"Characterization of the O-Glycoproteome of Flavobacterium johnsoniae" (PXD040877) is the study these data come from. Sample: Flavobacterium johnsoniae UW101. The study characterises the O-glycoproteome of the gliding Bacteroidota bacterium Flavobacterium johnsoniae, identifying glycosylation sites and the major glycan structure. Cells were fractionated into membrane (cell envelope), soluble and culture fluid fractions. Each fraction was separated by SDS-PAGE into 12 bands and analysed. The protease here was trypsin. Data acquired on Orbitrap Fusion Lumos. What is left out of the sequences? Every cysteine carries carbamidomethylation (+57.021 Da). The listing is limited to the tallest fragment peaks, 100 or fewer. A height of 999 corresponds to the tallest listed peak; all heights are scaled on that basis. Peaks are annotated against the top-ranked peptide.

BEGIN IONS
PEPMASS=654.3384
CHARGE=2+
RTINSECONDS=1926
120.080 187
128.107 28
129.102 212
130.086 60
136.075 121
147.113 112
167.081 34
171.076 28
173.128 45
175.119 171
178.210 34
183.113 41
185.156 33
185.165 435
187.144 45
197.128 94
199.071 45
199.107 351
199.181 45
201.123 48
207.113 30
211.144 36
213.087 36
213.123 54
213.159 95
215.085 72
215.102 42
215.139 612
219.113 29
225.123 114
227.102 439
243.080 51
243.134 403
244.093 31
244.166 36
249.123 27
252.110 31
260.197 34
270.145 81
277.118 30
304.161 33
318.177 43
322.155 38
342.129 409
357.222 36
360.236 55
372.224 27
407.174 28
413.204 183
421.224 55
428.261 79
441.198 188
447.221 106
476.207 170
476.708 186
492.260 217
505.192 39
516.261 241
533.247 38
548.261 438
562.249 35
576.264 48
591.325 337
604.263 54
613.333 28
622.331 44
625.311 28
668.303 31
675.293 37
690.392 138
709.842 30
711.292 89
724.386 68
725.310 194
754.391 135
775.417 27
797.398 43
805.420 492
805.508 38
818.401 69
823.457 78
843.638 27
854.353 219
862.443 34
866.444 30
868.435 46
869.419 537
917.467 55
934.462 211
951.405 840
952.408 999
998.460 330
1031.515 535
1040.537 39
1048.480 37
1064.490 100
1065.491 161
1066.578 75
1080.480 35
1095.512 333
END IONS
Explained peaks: 175.12 is y1+; 322.16 is y2+; 421.22 is y3+; 492.26 is y4+; 754.39 is y6+; 869.42 is y7+; 998.46 is y8+; 1095.51 is y9+; 548.26 is y9++; 213.16 is b2+; 357.22 is y3-CH4SO+; 428.26 is y4-CH4SO+; 591.33 is y5-CH4SO+; 690.39 is y6-CH4SO+; 805.42 is y7-CH4SO+; 934.46 is y8-CH4SO+; 1031.52 is y9-CH4SO+; 516.26 is y9-CH4SO++; 185.17 is a2+; 342.13 is PED internal; 441.20 is PEDV internal; 604.26 is PEDVY internal; 136.08 is Y immonium
Proposed peptides:
* VLPEDVYAVM[+15.9949]R (high)
Mods: oxidation on M10
Error: +2.4 ppm
Explained intensity: 41%
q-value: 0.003
Protein match: peptide-methionine (R)-S-oxide reductase (Fjoh_0270, A5FNB1)
Measured neutral mass: 1306.662 Da
Stretches of unproven order: V1-L2, V6-Y7